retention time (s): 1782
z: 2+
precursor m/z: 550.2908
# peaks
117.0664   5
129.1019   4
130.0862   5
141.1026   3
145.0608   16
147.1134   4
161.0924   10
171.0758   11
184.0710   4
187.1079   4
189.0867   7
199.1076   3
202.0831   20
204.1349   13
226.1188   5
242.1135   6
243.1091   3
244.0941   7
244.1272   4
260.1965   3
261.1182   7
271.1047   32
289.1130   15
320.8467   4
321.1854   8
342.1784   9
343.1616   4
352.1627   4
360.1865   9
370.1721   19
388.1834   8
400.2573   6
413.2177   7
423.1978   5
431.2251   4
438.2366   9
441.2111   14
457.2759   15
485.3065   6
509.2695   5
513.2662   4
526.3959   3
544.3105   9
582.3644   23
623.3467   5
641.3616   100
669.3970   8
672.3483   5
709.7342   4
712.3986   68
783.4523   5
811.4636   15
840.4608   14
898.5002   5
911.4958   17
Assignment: SGGSVAPSGPVGK, confident
Mass error: +0.1 ppm | Intensity explained: 71% | Bonds covered: 10 of 12 | Protein match: Myosin heavy chain, muscle (BV898_18762, A0A9X6NI36) | Residues: 2003-2015 | Taxon: Hypsibius exemplaris | Precursor neutral mass: 1098.567 Da | Stretches of unproven order: S1-G2, P10-V11
Fragment assignments:
* 147.1134 = y1
* 204.1349 = y2
* 400.2573 = y4
* 457.2759 = y5
* 544.3105 = y6
* 641.3616 = y7
* 321.1854 = y7^2
* 712.3986 = y8
* 811.4636 = y9
* 898.5002 = y10
* 145.0608 = b2
* 202.0831 = b3
* 289.1130 = b4
* 388.1834 = b5
* 129.1019 = y1-18
* 130.0862 = y1-17
* 187.1079 = y2-17
* 623.3467 = y7-18
* 184.0710 = b3-18
* 271.1047 = b4-18
* 370.1721 = b5-18
* 441.2111 = b6-18
* 117.0664 = a2
* 261.1182 = a4
* 360.1865 = a5
* 226.1188 = int GSV-18
* 242.1135 = int PSG
* 244.1272 = int GSV
* 438.2366 = int PSGPV

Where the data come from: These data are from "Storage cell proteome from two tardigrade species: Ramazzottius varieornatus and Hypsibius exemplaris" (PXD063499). Species in the dataset: Ramazzottius varieornatus and Hypsibius exemplaris. Sample conditions: material: storage cells; treatment: starved 48 h. Proteins were subjected to digestion with trypsin. Spectra were acquired by HCD fragmentation; the instrument was Orbitrap Exploris 480.